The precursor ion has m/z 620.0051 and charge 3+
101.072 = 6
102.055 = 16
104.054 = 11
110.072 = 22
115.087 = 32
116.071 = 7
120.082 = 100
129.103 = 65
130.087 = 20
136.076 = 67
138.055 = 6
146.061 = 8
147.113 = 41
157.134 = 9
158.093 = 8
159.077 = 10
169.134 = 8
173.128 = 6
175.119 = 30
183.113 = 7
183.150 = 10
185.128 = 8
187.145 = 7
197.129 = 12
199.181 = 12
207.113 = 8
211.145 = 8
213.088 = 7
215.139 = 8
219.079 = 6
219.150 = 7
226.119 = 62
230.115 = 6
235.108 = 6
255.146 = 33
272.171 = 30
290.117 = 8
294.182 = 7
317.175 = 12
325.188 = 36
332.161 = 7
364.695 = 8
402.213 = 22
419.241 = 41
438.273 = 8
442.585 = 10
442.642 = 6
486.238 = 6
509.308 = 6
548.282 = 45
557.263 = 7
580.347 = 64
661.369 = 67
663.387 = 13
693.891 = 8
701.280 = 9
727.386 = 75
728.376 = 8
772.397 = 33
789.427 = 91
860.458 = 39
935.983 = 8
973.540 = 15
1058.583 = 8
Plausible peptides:
#1 GTPQVLAAM[+15.9949]LAQIEFPR 0.99
PTMs: oxidation on M9
Chemical formula: C83H136N22O24S
Monoisotopic mass: 1856.9819 Da
Precursor mass error: +6.2 ppm
Explained intensity: 58%
Bond coverage: 9 of 16
Protein: Ig-like domain-containing protein (HMPREF9195_00750, A0AA87TFF9)
Position in protein: 1265-1281
Stretches of unproven order: G1-T2, P3-M9
Explained peaks:
- 175.119: y1
- 272.171: y2
- 419.241: y3
- 548.282: y4
- 661.369: y5
- 789.427: y6
- 860.458: y7
- 973.540: y8
- 159.077: b2
- 158.093: y1-NH3
- 255.146: y2-NH3
- 402.213: y3-NH3
- 772.397: y6-NH3
- 157.134: int(LA-CO)
- 185.128: int(LA)
- 219.079: int(AM[+15.9949])
- 226.119: int(PQ)
- 290.117: int(AAM[+15.9949])
- 325.188: int(PQV)
- 438.273: int(PQVL)
- 509.308: int(PQVLA)
- 580.347: int(PQVLAA)
- 101.072: imm Q
- 102.055: imm E
- 104.054: imm M
- 120.082: imm F

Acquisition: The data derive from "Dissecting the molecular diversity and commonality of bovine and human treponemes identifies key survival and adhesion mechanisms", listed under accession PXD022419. The digestion used trypsin. Instrument: Q Exactive.